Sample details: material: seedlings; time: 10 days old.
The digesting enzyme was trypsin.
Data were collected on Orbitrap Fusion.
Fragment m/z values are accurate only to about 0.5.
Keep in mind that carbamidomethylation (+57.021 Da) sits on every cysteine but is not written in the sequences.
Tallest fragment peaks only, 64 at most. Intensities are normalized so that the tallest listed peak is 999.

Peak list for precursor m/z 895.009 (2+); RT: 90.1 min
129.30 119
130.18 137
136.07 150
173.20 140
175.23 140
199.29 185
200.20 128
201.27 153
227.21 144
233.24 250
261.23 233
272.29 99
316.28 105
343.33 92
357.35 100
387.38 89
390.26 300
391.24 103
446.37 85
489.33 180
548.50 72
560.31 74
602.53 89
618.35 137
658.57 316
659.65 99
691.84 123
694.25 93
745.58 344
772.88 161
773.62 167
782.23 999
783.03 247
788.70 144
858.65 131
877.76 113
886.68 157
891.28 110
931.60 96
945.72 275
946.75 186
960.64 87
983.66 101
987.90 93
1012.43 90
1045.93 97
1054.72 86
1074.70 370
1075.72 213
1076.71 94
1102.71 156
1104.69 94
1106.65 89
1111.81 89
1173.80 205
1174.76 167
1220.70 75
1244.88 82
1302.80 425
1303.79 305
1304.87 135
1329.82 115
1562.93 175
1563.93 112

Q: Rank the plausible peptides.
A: LIPYEVESLSGTLVLR (high, 99%)

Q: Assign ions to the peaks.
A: imm Y = 136.07, y1 = 175.23, a2 = 199.29, b2 = 227.21, y3 = 387.38, y6 = 658.57, y6 iso1 = 659.65, y7 = 745.58, y14^2 = 782.23, y8 = 858.65, b8 = 931.60, y9 = 945.72, y9 iso1 = 946.75, y10 = 1074.70, y10 iso1 = 1075.72, y11 = 1173.80, y11 iso1 = 1174.76, y12 = 1302.80, y12 iso1 = 1303.79, y14 = 1562.93, y14 iso1 = 1563.93

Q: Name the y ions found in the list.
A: y1, y3, y6, y7, y8, y9, y10, y11, y12 and y14.

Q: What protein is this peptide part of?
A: Protein unc-13 homolog (PATROL1, Q8RX56), residues 696 to 711; the same sequence is also encoded elsewhere (other genes: 3).